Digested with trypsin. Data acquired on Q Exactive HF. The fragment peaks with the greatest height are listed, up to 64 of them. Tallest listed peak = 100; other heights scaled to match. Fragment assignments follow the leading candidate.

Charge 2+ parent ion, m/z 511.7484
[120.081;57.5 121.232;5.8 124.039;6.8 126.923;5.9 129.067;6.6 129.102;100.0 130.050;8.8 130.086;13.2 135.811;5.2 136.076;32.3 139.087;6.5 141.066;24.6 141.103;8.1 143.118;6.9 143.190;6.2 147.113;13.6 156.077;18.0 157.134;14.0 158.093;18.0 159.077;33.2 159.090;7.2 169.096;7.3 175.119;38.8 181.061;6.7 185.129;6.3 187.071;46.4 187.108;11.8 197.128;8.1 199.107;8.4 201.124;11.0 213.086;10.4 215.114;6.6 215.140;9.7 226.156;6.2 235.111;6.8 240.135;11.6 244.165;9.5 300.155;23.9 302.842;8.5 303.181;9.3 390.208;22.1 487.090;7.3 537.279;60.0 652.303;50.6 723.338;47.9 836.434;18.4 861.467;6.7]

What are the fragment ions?
y1 +R = 175.119; y3 +AG = 303.181; y4 +S = 390.208; y5 +F = 537.279; y6 +D = 652.303; y7 +A = 723.338; y8 +L = 836.434; b2 +GE = 187.071; b3 +L = 300.155; y1-NH3 = 158.093; y2-NH3 = 215.114; a2 = 159.077; int AG = 129.067; int LA-CO = 157.134; int LA = 185.129; imm. F = 120.081

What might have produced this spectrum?
GELADFSAGR
Chance of being right: 99%

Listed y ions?
y1, y3, y4, y5, y6, y7 and y8.

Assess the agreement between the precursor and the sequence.
The calculated m/z comes out at 511.7487, for an error of -0.6 ppm.

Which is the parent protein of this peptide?
Allergen Asp f 7 (AFUA_4G06670, O42799, Aspergillus fumigatus), residues 252 to 261.